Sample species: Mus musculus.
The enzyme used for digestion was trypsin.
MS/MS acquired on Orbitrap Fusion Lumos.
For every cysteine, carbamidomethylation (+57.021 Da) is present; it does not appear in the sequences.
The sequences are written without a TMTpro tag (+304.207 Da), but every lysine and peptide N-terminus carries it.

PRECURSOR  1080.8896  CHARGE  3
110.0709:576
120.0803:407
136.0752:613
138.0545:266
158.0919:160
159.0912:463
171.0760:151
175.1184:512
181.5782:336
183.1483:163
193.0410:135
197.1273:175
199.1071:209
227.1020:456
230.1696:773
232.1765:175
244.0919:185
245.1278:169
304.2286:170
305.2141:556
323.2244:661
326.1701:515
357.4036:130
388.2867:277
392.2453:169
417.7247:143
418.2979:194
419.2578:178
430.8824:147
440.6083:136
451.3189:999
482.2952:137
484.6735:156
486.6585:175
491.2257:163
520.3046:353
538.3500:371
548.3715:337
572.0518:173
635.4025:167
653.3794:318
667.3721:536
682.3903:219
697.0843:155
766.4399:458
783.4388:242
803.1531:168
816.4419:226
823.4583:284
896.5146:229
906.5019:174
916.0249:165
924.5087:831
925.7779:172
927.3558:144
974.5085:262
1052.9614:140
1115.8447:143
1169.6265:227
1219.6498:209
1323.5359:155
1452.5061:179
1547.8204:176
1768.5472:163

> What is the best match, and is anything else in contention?
NTFVGTPFWM(ox)APEVIQQSAYDSK
Probability correct: 99%
Alternatives: none close

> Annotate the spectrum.
120.08 [Imm-F]; 136.08 [Imm-Y]; 159.09 [Imm-W]; 305.21 [tag ion]; 326.17 [PEV internal]; 419.26 [b1]; 451.32 [y1]; 520.30 [b2]; 538.35 [y2]; 653.38 [y3]; 667.37 [b3]; 766.44 [b4]; 816.44 [y4]; 823.46 [b5]; 896.51 [a6]; 906.50 [b6-H2O]; 924.51 [b6]; 974.51 [y6]

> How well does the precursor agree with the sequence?
That is an error of +0.4 ppm, since the calculated m/z is 1080.8892.

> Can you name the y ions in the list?
y1, y2, y3, y4 and y6.